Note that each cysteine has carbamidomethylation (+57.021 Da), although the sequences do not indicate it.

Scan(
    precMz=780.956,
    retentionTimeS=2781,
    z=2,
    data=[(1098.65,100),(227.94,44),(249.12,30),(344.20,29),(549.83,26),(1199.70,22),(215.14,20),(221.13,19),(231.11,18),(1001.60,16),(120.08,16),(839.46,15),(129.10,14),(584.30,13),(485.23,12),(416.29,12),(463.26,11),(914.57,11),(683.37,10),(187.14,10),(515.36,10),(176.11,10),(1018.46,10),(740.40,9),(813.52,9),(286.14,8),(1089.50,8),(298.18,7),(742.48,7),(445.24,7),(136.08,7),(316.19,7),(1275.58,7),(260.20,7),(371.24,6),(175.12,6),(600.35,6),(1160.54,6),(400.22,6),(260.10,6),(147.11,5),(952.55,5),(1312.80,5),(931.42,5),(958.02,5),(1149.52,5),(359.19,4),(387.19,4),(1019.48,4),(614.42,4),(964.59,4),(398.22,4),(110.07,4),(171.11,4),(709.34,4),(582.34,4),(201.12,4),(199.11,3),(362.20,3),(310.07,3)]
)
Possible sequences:
* FTITPSTAQVVGVLK, probability 99%
Modified residues: none | Chemical formula: C72H121N17O21 | Monoisotopic mass: 1559.8923 Da | Matched intensity: 68% | Bond coverage: 12 of 14 | Measured neutral mass: 1559.897 Da | Residues whose order the peaks leave open: F1-T2, G12-V13
Labelled peaks:
120.08	Imm-F
129.10	y1-18
147.11	y1
171.11	internal TP-28
187.14	internal TI-28
199.11	internal TP
215.14	internal TI
221.13	a2
231.11	b2-18
249.12	b2
260.20	y2
286.14	internal TPS
344.20	b3-18
362.20	b3
400.22	internal TAQV
416.29	y4
445.24	b4-18
463.26	b4
485.23	internal PSTAQ
515.36	y5
549.83	y11^2
584.30	internal PSTAQV
600.35	y12^2
614.42	y6
742.48	y7
813.52	y8
914.57	y9
1001.60	y10
1098.65	y11
1199.70	y12
1312.80	y13

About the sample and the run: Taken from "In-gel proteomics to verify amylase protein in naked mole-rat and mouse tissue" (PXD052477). The study's record names Mus musculus and Heterocephalus glaber. The study asks how naked mole-rat hearts handle glycogen under anoxia and whether amylase protein is present in naked mole-rat and mouse organs. Heart, liver and brain homogenates from both species were separated by SDS-PAGE, and bands in the expected amylase size ranges were excised and analysed by proteomics to verify amylase. The sample: extract: in-gel tryptic digest. The proteins had been digested by trypsin. The measurements used Orbitrap Exploris 480 as the mass spectrometer and HCD for fragmentation.